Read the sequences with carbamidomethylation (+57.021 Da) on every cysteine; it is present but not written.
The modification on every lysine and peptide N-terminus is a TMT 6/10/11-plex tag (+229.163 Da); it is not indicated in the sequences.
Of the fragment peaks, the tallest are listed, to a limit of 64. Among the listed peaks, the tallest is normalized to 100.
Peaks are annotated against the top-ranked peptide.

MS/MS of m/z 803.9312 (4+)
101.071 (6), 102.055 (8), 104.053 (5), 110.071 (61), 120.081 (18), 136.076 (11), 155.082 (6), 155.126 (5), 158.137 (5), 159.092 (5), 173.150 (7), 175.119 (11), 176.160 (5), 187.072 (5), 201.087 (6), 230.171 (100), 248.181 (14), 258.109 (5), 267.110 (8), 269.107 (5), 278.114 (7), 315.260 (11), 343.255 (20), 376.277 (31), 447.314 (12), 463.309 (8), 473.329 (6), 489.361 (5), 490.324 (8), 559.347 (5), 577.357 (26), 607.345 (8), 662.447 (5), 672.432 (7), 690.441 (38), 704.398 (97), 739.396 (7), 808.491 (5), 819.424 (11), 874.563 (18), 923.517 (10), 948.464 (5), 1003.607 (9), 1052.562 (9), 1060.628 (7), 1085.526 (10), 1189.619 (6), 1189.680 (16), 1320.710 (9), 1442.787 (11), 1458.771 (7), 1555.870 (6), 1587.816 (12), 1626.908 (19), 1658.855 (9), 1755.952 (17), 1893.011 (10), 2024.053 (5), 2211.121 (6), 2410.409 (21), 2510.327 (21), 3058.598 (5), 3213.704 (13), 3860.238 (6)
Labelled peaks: 102.055 imm(E); 104.053 imm(M); 110.071 imm(H); 120.081 imm(F); 187.072 int EG; 201.087 int AE; 230.171 whole tag; 258.109 int AEG; 267.110 int HE; 269.107 int MH; 315.260 a1; 343.255 b1; 376.277 y1; 447.314 y2; 490.324 b2; 559.347 b3-H2O; 577.357 b3; 607.345 y3; 662.447 a4; 672.432 b4-H2O; 690.441 b4; 704.398 y4; 739.396 int KHED; 819.424 y5; 874.563 b6; 948.464 y6; 1003.607 b7; 1060.628 b8; 1085.526 y7; 1189.680 b9; 1320.710 b10; 1442.787 y8; 1555.870 y9; 1626.908 y10; 1755.952 y11; 1893.011 y12; 2024.053 y13
Best candidate: IFSIIAEGEMHEAIKHEDPCAK [high]
Chemical formula: C134[13C]12H233N32[15N]3O41S2 | Theoretical neutral mass: 3211.6978 Da | Explained intensity: 74% | Backbone bonds with an ion: 20 of 21 | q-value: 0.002 | Neutral mass: 3211.696 Da | Order taken from the database: I5-A6

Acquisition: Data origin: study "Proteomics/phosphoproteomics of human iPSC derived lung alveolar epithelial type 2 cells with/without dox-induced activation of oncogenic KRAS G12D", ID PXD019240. The biological source of the sample is Homo sapiens. Conditions of this sample: strain: iPSC line with NKX2-1 GFP and SFTPC tdTomato reporters; material: iPSC-derived alveolar epithelial type 2 cells; genotype: doxycycline-inducible KRAS G12D in AAVS1; extract: whole proteome; tmt mix: doxycycline vs vehicle. Protease used: trypsin. MS used: Q Exactive HF-X. Fragments with a clear isotope pattern were recalculated as singly charged ions.